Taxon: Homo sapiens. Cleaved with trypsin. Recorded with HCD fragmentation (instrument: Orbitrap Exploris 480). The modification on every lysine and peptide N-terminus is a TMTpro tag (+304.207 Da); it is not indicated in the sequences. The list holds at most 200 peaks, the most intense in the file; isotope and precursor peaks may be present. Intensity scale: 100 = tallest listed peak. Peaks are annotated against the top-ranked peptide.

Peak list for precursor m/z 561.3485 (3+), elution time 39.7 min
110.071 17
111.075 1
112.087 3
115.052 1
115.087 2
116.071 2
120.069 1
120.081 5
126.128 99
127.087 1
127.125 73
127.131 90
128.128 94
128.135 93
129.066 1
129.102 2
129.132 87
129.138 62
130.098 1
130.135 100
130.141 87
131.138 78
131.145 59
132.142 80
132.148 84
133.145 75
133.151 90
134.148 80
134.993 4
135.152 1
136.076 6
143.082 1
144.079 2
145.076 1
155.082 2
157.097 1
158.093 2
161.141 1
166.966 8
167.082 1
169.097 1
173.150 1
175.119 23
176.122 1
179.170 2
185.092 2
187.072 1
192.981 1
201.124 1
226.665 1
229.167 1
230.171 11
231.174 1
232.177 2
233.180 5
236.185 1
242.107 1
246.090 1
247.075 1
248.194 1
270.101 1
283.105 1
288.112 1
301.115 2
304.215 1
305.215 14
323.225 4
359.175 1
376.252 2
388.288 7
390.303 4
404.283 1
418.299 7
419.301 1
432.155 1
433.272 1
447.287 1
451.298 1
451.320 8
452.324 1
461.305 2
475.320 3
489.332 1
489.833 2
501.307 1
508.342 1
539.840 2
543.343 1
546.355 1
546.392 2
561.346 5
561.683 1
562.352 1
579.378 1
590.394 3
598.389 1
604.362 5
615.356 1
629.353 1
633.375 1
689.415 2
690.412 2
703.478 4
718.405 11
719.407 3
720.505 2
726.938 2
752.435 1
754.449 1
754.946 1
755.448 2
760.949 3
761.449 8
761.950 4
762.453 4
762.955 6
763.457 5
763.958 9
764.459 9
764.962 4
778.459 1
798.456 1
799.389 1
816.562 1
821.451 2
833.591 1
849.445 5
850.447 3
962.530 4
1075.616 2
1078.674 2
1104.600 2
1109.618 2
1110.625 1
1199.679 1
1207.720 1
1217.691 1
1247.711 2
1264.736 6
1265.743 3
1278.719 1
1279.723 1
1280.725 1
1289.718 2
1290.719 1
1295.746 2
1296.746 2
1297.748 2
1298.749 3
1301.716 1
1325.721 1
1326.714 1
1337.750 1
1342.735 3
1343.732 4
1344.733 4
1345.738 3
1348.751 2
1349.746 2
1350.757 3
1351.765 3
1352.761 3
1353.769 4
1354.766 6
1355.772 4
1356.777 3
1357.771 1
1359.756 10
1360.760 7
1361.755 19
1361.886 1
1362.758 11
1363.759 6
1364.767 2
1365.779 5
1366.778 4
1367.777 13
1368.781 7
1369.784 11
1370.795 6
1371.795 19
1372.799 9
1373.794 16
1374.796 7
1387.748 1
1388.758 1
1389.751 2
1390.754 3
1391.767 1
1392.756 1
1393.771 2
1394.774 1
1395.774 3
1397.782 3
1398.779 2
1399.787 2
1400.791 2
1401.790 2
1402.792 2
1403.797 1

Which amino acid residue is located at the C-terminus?
R, that is, arginine.

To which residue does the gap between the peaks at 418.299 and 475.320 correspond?
The residue mass of glycine (G) is 57.021, which matches the gap of 57.021.

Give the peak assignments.
reporter ion 130.135
reporter ion 126.128
reporter ion 128.128
reporter ion 128.135
reporter ion 133.151
reporter ion 127.131
reporter ion 130.141
reporter ion 129.132
reporter ion 132.148
reporter ion 132.142
reporter ion 134.148
reporter ion 131.138
reporter ion 133.145
reporter ion 127.125
reporter ion 129.138
reporter ion 131.145
y1 175.119
cleaved tag 305.215
b4 718.405
b1 418.299
y8 1264.736
precursor^3 561.346
b5 849.445
b3 604.362
b6 962.530
a1 390.303
y3-17 703.478
b4 M+1 719.407
y2-17 590.394
b2 475.320
imm(R-17) 112.087
y8 M+1 1265.743
b5 M+1 850.447
y1-17 158.093
int GEN 301.115
y3 720.505
y6^2 539.840
y6 1078.674
b7 1075.616
a5 821.451
a4 690.412
y8-17 1247.711
precursor^3 M+1 561.683
y4 833.591
y4-17 816.562
y7 1207.720
int GENM 432.155
int NMI 359.175
y1 M+1 176.122
b1 M+1 419.301
int GEN-18 283.105
y2^2 304.215
reporter ion 135.152

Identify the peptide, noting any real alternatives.
LGENMILKR [0.99]

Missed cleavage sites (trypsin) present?
Missed sites: 1, after K8.

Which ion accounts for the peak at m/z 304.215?
m/z 304.215 is identified as y2^2, representing the last 2 residues (KR), charge 2+.

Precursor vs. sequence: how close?
The error is +1.8 ppm, given a calculated m/z of 561.3475.

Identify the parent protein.
Elongation factor Ts, mitochondrial (TSFM, P43897), residues 193 to 201.